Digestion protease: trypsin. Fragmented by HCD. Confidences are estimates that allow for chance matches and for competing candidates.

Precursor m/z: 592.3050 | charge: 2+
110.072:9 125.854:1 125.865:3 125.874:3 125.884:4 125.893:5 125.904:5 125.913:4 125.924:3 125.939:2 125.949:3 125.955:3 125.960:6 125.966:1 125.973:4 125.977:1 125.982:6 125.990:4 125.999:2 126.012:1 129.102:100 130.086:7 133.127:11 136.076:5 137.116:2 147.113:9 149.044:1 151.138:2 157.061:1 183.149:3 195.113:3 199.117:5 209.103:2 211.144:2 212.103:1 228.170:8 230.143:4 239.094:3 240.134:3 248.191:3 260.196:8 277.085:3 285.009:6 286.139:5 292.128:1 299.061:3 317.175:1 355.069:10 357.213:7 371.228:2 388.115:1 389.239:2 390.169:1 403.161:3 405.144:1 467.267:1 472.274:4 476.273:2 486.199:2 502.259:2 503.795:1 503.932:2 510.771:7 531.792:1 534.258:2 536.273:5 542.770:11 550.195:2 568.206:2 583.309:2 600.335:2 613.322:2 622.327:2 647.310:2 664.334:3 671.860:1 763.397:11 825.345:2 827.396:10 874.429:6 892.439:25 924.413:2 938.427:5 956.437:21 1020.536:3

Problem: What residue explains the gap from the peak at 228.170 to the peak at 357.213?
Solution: The two peaks differ by 129.043; this matches glutamate (E), residue mass 129.043.

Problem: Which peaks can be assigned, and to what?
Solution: 147.113 is y1 +K | 260.196 is y2 +L | 389.239 is y3 +E | 536.273 is y4 +M[Oxidation] | 664.334 is y5 +Q | 827.396 is y6 +Y | 956.437 is y7 +E | 542.770 is y8^2+ +K | 228.170 is b2 +VK | 357.213 is b3 +E | 924.413 is b7 | 129.102 is y1-18 | 130.086 is y1-17 | 371.228 is y3-18 | 472.274 is y4-64 | 600.335 is y5-64 | 647.310 is y5-17 | 763.397 is y6-64 | 892.439 is y7-64 | 938.427 is y7-18 | 1020.536 is y8-64 | 510.771 is y8-64^2+ | 534.258 is y8-17^2+ | 211.144 is b2-17 | 390.169 is internal M[Oxidation]EL | 405.144 is internal QM[Oxidation]E | 568.206 is internal EYQM[Oxidation] | 136.076 is Imm-Y

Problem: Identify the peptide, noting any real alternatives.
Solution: VKEYQM[Oxidation]ELK - firm